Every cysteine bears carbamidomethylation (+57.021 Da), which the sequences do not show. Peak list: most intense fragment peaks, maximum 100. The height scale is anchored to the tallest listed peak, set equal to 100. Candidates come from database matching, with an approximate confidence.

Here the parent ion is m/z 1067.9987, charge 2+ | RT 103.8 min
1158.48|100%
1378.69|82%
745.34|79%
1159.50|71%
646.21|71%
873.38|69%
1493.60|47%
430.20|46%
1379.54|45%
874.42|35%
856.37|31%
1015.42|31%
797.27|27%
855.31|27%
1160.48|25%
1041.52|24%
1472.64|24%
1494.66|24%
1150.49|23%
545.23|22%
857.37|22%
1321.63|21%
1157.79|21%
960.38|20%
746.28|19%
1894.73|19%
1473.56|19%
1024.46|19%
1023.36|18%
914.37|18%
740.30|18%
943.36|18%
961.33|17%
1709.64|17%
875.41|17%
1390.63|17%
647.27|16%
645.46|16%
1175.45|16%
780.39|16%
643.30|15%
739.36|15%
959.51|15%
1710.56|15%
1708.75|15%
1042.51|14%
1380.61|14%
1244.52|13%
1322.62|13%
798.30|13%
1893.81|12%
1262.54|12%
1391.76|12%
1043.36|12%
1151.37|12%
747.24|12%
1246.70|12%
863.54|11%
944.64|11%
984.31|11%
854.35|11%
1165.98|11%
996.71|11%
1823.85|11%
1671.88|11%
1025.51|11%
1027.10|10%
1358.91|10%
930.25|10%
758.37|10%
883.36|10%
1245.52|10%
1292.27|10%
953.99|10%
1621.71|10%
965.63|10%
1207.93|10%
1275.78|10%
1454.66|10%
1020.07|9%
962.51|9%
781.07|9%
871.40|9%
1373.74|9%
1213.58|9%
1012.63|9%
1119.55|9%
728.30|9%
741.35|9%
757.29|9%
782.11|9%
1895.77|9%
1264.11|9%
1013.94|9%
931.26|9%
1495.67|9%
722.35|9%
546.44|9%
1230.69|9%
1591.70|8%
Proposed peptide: QIANSQDGYVWQVTDMNR(+10)
Est. probability: 0.99
Modifications: a heavy SILAC label on R18
Formula: C84[13C]6H137N23[15N]4O31S
Explained intensity: 58%
Cleavages seen: 12 of 17
Species: Homo sapiens
Measured neutral mass: 2133.983 Da
Order not shown by the fragments: Q1-I2, A3-N4, V10-W11, M16-R18
Assigned peaks: 430.20 y3, 545.23 y4, 646.21 y5, 647.27 y5 isotope, 728.30 y6-NH3, 739.36 b7-H2O, 740.30 b7-NH3, 741.35 b7-NH3 isotope, 745.34 y6, 746.28 y6 isotope, 757.29 b7, 797.27 b8-NH3, 798.30 b8-NH3 isotope, 856.37 y7-NH3, 857.37 y7-NH3 isotope, 873.38 y7, 874.42 y7 isotope, 959.51 b9-H2O, 960.38 b9-NH3, 1158.48 y9, 1159.50 y9 isotope, 1244.52 b11-H2O, 1262.54 b11, 1321.63 y10, 1322.62 y10 isotope, 1378.69 y11, 1379.54 y11 isotope, 1390.63 b12, 1391.76 b12 isotope, 1472.64 b13-NH3, 1473.56 b13-NH3 isotope, 1493.60 y12, 1494.66 y12 isotope, 1621.71 y13, 1708.75 y14, 1709.64 y14 isotope, 1893.81 y16

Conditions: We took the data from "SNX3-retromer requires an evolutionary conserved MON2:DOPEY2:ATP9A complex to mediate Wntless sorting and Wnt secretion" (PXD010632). The sample derives from Homo sapiens. The study identifies interaction partners of the retromer-associated sorting nexin SNX3 in human cells to understand how SNX3-retromer sorts the Wnt chaperone Wntless. GFP, GFP-SNX3 and GFP-SNX12 expressing RPE-1 cells were SILAC-labelled, immunoisolated with GFP traps, pooled and analysed together in one multiplexed LC-MS/MS dataset. The sample: strain: RPE-1; material: cell lysate; extract: GFP nanotrap immunoprecipitation; silac channels: GFP (light), GFP-SNX3 (medium), GFP-SNX12 (heavy). Enzyme used for proteolysis: trypsin. The spectra come from LTQ Orbitrap Velos, and fragmentation was by CID. Fragment m/z values are accurate only to about 0.5.